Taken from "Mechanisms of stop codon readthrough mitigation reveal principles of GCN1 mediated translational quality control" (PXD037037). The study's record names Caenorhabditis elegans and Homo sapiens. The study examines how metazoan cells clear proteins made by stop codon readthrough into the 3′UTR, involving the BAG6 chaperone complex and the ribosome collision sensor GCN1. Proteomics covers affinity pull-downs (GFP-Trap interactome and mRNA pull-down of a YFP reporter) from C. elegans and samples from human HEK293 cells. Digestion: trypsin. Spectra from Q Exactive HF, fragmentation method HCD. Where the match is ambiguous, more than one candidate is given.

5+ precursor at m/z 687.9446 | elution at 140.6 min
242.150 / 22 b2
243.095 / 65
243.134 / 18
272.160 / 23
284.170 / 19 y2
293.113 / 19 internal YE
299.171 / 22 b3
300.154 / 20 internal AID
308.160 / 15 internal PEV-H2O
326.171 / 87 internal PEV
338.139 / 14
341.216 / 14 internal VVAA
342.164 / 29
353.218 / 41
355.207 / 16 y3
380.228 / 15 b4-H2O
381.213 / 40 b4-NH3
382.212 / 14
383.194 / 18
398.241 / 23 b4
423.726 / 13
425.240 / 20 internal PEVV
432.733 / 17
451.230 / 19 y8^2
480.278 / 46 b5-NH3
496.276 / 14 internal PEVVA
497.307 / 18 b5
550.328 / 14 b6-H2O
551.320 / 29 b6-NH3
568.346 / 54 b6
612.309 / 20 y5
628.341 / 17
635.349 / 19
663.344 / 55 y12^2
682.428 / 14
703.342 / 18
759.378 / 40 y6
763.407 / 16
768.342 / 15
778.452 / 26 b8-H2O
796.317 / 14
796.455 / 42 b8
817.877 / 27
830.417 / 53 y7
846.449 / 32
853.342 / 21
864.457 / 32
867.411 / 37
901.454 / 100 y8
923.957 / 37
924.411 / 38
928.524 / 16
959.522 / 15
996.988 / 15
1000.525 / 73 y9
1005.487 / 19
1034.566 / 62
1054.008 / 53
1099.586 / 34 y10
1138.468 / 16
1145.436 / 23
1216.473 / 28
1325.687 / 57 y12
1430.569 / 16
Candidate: QLGVVAIDVAGSAHGADEQYEPEVVAAFQEAHK
Estimated probability: 0.90
Theoretical neutral mass: 3434.6743 Da | Mass error: +3.6 ppm | Matched intensity: 55% | Source protein: adenosine deaminase (adah-1, H2KYI5) | Observed mass: 3434.687 Da | Residues the ladder does not order: Q1-L2, I7-D8, V9-E21, P22-E23, Q29-E30, H32-K33